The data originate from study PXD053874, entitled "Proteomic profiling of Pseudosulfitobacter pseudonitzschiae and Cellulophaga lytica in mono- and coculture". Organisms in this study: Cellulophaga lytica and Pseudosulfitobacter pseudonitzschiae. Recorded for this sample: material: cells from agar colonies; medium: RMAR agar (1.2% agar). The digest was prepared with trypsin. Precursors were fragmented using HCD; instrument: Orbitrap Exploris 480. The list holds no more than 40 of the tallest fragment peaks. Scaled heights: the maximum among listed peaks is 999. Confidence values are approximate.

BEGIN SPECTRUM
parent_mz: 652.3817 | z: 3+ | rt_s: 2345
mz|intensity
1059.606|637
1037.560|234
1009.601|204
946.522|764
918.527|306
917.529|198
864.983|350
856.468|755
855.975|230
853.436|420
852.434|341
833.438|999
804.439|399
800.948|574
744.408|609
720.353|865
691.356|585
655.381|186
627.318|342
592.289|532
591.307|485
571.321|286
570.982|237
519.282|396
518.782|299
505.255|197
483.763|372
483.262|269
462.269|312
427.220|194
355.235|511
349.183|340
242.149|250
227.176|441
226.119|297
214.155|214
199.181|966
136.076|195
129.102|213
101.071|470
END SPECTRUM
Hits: {"LLQIADNKLLLEELSSR": "near certain"}
Mods: none | Formula: C86H151N23O28 | Mass error: +6.8 ppm | Explained intensity: 61% | Bonds covered: 10 of 16 | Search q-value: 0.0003
Explained peaks:
m/z 349.183: y3
m/z 462.269: y4
m/z 591.307: y5
m/z 720.353: y6
m/z 833.438: y7
m/z 946.522: y8
m/z 1059.606: y9
m/z 744.408: y13^2
m/z 800.948: y14^2
m/z 864.983: y15^2
m/z 227.176: b2
m/z 355.235: b3
m/z 1009.601: b9
m/z 855.975: y15-18^2
m/z 856.468: y15-17^2
m/z 199.181: a2
m/z 214.155: LQ-28 internal
m/z 242.149: LQ internal
m/z 101.071: imm(Q)